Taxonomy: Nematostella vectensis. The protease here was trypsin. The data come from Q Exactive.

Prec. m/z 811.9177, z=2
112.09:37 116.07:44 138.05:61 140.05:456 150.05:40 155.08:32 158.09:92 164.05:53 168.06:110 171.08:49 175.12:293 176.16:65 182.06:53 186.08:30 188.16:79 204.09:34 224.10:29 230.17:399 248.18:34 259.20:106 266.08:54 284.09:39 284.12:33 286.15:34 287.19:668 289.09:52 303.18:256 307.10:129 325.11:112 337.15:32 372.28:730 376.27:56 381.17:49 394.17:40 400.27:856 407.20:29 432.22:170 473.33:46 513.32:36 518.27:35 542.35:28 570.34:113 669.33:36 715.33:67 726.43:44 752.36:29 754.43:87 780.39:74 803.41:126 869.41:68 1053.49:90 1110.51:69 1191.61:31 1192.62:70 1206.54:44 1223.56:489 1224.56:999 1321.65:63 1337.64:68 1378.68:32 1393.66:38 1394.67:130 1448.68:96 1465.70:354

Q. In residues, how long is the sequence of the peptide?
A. Length: 15 residues.

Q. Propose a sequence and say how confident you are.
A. [TMT6plex]-GLP[Oxidation]GPSGPPGEEGAR
Confidence: 0.90
Lower-ranked matches: n/a

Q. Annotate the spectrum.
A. 175.12 -> y1; 303.18 -> y3; 432.22 -> y4; 715.33 -> y7; 869.41 -> y9; 1053.49 -> y11; 1110.51 -> y12; 1223.56 -> y13; 287.19 -> b1; 400.27 -> b2; 513.32 -> b3; 570.34 -> b4; 754.43 -> b6; 1191.61 -> b11; 158.09 -> y1-NH3; 286.15 -> y3-NH3; 1206.54 -> y13-NH3; 259.20 -> a1; 372.28 -> a2; 542.35 -> a4; 726.43 -> a6; 155.08 -> int(GP); 171.08 -> int(P[Oxidation]G); 284.12 -> int(PGE); 381.17 -> int(PPGE); 112.09 -> imm R-NH3; 230.17 -> tag ion

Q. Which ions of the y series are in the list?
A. y1, y3, y4, y7, y9, y11, y12 and y13.

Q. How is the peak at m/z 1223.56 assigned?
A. The ion y13 gives the peak at m/z 1223.56; it corresponds to the last 13 residues (PGPSGPPGEEGAR), charge 1+.

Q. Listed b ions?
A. b1, b2, b3, b4, b6 and b11.

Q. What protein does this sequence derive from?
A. Collagen IV NC1 domain-containing protein (V9GW22), residues 1370 to 1384; it is shared, with other genes numbering 1.